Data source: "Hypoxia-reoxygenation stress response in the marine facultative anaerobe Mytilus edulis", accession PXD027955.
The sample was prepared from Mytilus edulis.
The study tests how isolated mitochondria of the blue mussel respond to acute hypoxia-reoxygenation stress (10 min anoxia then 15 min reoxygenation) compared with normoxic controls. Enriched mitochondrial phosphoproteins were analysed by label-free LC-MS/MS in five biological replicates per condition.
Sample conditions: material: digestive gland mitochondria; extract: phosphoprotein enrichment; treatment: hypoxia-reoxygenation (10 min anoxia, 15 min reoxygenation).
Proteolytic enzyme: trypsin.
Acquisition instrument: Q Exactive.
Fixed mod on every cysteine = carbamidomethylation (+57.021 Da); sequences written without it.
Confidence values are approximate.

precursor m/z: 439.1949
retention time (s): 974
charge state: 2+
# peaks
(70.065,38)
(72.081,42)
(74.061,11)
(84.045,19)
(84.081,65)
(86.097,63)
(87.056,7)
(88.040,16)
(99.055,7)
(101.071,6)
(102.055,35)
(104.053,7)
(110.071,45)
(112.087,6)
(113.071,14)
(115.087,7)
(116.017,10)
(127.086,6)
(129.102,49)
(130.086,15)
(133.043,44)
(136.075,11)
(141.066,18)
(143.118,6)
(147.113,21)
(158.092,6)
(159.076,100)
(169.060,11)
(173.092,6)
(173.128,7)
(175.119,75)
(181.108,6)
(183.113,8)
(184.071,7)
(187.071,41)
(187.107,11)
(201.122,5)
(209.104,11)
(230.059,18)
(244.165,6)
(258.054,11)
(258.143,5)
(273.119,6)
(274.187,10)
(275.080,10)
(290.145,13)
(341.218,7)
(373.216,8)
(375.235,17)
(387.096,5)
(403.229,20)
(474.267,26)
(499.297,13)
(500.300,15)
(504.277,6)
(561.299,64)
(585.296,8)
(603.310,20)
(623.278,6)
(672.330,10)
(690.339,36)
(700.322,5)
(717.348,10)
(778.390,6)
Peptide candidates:
1. CNEALDR	99%
Elemental formula: C33H56N12O14S | Explained intensity: 33% | Bond coverage: 6 of 6 | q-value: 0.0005 | From protein: Tubulin polymerization-promoting protein family member 3 (MEDL_2825, A0A8S3PTW7) | Location: 98-104 | Taxon: Mytilus edulis | Stretches of unproven order: none
Explained peaks: 175.119: y_1, 86.097: imm. L/I, 133.043: a_1, 102.055: imm. E, 474.267: y_4, 403.229: y_3, 603.310: y_5, 84.045: imm. E-H2O, 88.040: imm. D, 290.145: y_2, 258.054: b_2-NH3, 275.080: b_2, 717.348: y_6, 585.296: y_5-H2O, 87.056: imm. N, 112.087: imm. R-NH3, 273.119: y_2-NH3, 158.092: y_1-NH3, 387.096: b_3-NH3, 700.322: y_6-NH3